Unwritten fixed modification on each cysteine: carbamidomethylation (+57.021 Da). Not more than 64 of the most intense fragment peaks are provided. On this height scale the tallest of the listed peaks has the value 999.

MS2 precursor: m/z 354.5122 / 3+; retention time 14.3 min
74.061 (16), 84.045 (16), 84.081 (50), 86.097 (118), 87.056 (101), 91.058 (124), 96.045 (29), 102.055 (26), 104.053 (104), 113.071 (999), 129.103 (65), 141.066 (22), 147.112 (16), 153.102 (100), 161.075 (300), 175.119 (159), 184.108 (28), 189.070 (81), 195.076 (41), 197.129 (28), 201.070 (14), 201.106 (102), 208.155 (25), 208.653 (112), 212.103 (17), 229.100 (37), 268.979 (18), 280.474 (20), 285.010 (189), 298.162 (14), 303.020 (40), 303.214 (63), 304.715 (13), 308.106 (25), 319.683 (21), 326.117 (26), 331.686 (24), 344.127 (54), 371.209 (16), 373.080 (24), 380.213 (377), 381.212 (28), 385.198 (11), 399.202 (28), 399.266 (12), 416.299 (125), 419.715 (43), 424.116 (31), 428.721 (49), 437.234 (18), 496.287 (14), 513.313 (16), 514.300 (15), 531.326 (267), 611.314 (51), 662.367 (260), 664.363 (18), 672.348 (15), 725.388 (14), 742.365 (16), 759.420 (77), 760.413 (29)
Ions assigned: y1 175.119 | y2 303.214 | y3 416.299 | y3^2 208.653 | y4 531.326 | y5 662.367 | y5^2 331.686 | y6 759.420 | y6^2 380.213 | y7^2 437.234 | b2 189.070 | y4-18 513.313 | y4-17 514.300 | y6-18^2 371.209 | y7-17^2 428.721 | a2 161.075 | int(NP-28) 184.108 | int(PM-28) 201.106 | int(NP) 212.103 | int(PM) 229.100 | int(PMD) 344.127 | imm(K-17) 84.081 | imm(L/I) 86.097 | imm(N) 87.056 | imm(M) 104.053
Proposed sequence: GMNPMDLKR
P(correct): 99%
Other candidates: -
Mods: none
Calculated monoisotopic mass: 1060.5158 Da
Cleavages seen: 7 of 8
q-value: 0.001
Cleavage: one end was not made by the enzyme
Residues the ladder does not order: G1-M2

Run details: Proteins were digested with trypsin. The instrument in this experiment was Q Exactive; ions were fragmented by HCD.